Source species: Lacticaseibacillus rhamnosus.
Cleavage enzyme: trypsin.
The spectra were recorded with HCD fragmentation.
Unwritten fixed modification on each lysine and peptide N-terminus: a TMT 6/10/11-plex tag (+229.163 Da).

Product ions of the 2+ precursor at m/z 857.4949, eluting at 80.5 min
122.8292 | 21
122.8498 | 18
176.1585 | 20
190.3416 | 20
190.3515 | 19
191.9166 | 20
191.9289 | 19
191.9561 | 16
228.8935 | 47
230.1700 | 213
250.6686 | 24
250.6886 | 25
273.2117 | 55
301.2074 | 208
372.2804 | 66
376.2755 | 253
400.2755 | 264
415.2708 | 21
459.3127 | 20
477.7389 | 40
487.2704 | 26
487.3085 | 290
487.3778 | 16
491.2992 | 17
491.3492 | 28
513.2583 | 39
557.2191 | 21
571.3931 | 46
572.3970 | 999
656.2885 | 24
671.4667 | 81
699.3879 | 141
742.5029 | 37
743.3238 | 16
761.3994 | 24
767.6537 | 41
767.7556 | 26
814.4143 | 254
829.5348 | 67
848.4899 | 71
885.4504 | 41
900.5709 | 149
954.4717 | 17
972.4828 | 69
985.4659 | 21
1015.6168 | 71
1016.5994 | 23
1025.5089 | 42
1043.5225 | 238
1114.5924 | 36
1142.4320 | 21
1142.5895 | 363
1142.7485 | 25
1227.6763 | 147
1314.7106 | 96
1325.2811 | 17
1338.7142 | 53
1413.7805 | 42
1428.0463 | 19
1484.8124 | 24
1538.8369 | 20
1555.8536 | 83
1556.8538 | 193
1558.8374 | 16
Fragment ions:
* 230.17 = intact tag
* 273.21 = a1
* 301.21 = b1
* 372.28 = a2
* 376.28 = y1
* 400.28 = b2
* 415.27 = y6(2+)
* 459.31 = a3
* 487.31 = b3
* 557.22 = internal PDDASA
* 572.40 = y3
* 671.47 = y4
* 699.39 = b5
* 742.50 = y5
* 814.41 = b6
* 829.53 = y6
* 848.49 = precursor-H2O(2+)
* 885.45 = b7
* 900.57 = y7
* 954.47 = b8-H2O
* 972.48 = b8
* 1025.51 = b9-H2O
* 1043.52 = b9
* 1114.59 = a10
* 1142.59 = b10
* 1227.68 = y10
* 1314.71 = y11
* 1338.71 = b12
* 1413.78 = y12
Best candidate: AVSPDDASAVPVK - 0.99
PTMs: only the fixed ones
Precursor error: +2.2 ppm
Share of listed intensity explained: 79%
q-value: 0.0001
From protein: DEAD-box ATP-dependent RNA helicase CshA (cshA, A0A0D6U556)
Residues the ladder does not order: P4-D5, P11-V12